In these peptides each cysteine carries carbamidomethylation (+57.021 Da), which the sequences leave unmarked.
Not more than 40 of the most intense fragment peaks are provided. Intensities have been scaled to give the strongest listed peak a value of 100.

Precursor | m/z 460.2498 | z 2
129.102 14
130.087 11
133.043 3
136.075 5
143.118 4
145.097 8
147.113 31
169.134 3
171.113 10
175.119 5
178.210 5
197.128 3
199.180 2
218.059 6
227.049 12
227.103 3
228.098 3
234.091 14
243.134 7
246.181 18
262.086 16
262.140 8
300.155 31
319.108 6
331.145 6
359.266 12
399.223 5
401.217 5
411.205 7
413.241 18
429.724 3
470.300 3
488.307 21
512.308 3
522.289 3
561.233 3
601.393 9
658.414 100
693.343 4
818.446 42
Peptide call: TCGIEIVK
Estimated confidence: almost certain, 99%
Elemental formula: C39H70N10O13S | Monoisotopic mass: 918.4845 Da | Bonds covered: 7 of 7 | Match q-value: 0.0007 | Precursor neutral mass: 918.485 Da | Stretches of unproven order: none
Marked peaks:
- 147.113: y1+
- 246.181: y2+
- 359.266: y3+
- 488.307: y4+
- 601.393: y5+
- 658.414: y6+
- 818.446: y7+
- 262.086: b2+
- 319.108: b3+
- 561.233: b5+
- 129.102: y1-H2O+
- 130.087: y1-NH3+
- 470.300: y4-H2O+
- 401.217: y7-NH3++
- 234.091: a2+
- 143.118: int. GI-CO
- 171.113: int. GI
- 218.059: int. CG
- 243.134: int. IE
- 300.155: int. GIE
- 331.145: int. CGI
- 413.241: int. GIEI
- 133.043: C(cam) immonium

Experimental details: The study's record names Spodoptera frugiperda and Trichoplusia ni. Recorded for this sample: strain: High Five; material: cells; extract: tryptic peptides, high pH reversed-phase prefractionated; method: MaxQuant Andromeda peak list, HCD FTMS. The protein sample was treated with trypsin for digestion. Where isotope peaks gave a fragment's charge, it was converted to its singly charged m/z.